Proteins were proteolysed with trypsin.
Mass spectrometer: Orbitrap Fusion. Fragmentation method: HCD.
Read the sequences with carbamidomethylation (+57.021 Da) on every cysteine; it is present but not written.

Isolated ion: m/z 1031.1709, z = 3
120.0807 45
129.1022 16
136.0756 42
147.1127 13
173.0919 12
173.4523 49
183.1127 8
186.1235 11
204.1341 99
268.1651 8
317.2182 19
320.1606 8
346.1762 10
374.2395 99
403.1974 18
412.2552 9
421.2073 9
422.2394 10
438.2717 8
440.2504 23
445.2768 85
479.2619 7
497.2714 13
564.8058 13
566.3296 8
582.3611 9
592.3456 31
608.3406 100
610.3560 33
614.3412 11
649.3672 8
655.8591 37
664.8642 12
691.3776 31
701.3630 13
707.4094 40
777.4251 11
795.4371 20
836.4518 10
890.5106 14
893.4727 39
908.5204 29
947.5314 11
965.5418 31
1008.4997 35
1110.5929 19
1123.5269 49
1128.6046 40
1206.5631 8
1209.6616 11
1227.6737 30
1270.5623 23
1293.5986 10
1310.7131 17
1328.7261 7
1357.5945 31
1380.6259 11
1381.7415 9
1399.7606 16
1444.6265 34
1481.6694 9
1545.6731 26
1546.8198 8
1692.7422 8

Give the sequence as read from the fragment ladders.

Converting the precursor at m/z 1031.1709 (3+) to neutral mass gives 3090.491 Da.

y ladder, starting at 19.018 for water plus a proton, read from the C-terminus:
y1 147.1127: +128.0949 = K
y2 204.1341: +57.0214 = G
y3 317.2182: +113.0841 = L/I
y4 374.2395: +57.0213 = G
y5 445.2768: +71.0373 = A
y6 608.3406: +163.0638 = Y
y7 707.4094: +99.0688 = V
y8 836.4518: +129.0424 = E
y9 893.4727: +57.0209 = G
y10 1008.4997: +115.0270 = D
y11 1123.5269: +115.0272 = D
y12 1270.5623: +147.0354 = M(+15.99)
y13 1357.5945: +87.0322 = S
y14 1444.6265: +87.0320 = S
y15 1545.6731: +101.0466 = T
y16 1692.7422: +147.0691 = F
Remaining mass between the last y ion and MH+: 1398.76 = an unassigned stretch

b series from the N-terminal end, starting value H+ (1.007):
b2 173.0919: +172.0846 = a gap that fits A + T (order open)
b? 440.2504: +267.1585 = an unassigned stretch
b? 497.2714: +57.0210 = G
b? 610.3560: +113.0846 = L/I
b? 795.4371: +185.0811 = a gap that fits A + N, or G + Q (order open)
b? 908.5204: +113.0833 = L/I
b? 965.5418: +57.0214 = G
b? 1128.6046: +163.0628 = Y
b? 1227.6737: +99.0691 = V
b? 1328.7261: +101.0524 = T
b? 1399.7606: +71.0345 = A
b? 1546.8198: +147.0592 = F

From these steps alone: <172.0846><267.1585>GL<185.0811>LGYVTAFTSSM[Oxidation]DDGEVYAGLGK. L is written for L/I.

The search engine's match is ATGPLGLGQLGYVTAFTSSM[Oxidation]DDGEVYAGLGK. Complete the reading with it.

- AT: calculated 172.085, observed 172.0846
- GPL: calculated 267.158, observed 267.1585
- GQ: calculated 185.080, observed 185.0811
Its calculated mass is 3090.486 Da, and the precursor gives 3090.491.

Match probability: 99%
Labelled peaks: 147.1127: y1; 204.1341: y2; 317.2182: y3; 374.2395: y4; 445.2768: y5; 608.3406: y6; 707.4094: y7; 836.4518: y8; 893.4727: y9; 1008.4997: y10; 1123.5269: y11; 1270.5623: y12; 1357.5945: y13; 1444.6265: y14; 1545.6731: y15; 1692.7422: y16; 173.0919: b2; 440.2504: b5; 497.2714: b6; 610.3560: b7; 795.4371: b9; 908.5204: b10; 965.5418: b11; 1128.6046: b12; 1227.6737: b13; 1328.7261: b14; 1399.7606: b15; 1546.8198: b16; 129.1022: y1-H2O; 186.1235: y2-H2O; 1206.5631: y12-CH4SO; 1293.5986: y13-CH4SO; 1380.6259: y14-CH4SO; 1481.6694: y15-CH4SO; 422.2394: b5-H2O; 479.2619: b6-H2O; 592.3456: b7-H2O; 649.3672: b8-H2O; 777.4251: b9-H2O; 890.5106: b10-H2O; 947.5314: b11-H2O; 1110.5929: b12-H2O; 1209.6616: b13-H2O; 1310.7131: b14-H2O; 1381.7415: b15-H2O; 412.2552: a5; 582.3611: a7; 268.1651: int(GPL); 320.1606: int(GYV); 421.2073: int(GYVT); 438.2717: int(PLGLG); 566.3296: int(PLGLGQ); 120.0807: imm(F); 136.0756: imm(Y)